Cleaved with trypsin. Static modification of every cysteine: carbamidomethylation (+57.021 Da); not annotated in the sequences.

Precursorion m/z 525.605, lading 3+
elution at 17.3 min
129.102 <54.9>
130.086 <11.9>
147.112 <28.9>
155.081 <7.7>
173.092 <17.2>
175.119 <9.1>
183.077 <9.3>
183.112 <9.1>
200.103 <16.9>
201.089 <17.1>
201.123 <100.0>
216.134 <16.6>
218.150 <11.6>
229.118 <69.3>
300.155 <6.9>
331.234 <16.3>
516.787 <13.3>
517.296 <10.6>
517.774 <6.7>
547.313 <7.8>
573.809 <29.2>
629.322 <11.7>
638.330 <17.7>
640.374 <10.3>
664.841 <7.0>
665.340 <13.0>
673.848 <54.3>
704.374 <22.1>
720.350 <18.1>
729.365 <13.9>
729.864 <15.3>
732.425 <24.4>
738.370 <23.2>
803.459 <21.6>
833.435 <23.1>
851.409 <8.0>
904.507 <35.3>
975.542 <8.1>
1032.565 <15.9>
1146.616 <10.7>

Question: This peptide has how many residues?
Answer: 16 residues.

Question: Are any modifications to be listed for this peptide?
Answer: The answer is no.

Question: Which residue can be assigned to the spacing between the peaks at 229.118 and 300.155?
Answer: A residue mass of 71.037, that of alanine (A), matches the observed gap of 71.037.

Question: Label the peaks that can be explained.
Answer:
  147.11 y1 +K
  218.15 y2 +A
  331.23 y3 +L
  547.31 y5 +TD
  732.43 y7 +GK
  803.46 y8 +A
  904.51 y9 +T
  975.54 y10 +A
  1032.57 y11 +G
  516.79 y11²⁺
  1146.62 y12 +N
  573.81 y12²⁺
  638.33 y13²⁺ +E
  673.85 y14²⁺ +A
  738.37 y15²⁺ +E
  229.12 b2 +VE
  300.16 b3 +A
  129.10 y1-H2O
  130.09 y1-NH3
  629.32 y13-H2O²⁺
  664.84 y14-H2O²⁺
  665.34 y14-NH3²⁺
  729.37 y15-H2O²⁺
  201.12 a2
  155.08 int AT-H2O
  173.09 int AT
  183.08 int EA-H2O
  201.09 int EA
  729.86 y15-H2O²⁺ iso1

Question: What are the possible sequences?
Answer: VEAENGATAGKTDLAK
ID confidence: confident

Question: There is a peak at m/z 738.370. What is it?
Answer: m/z 738.370 represents y15²⁺, namely the last 15 residues (EAENGATAGKTDLAK), charge 2+.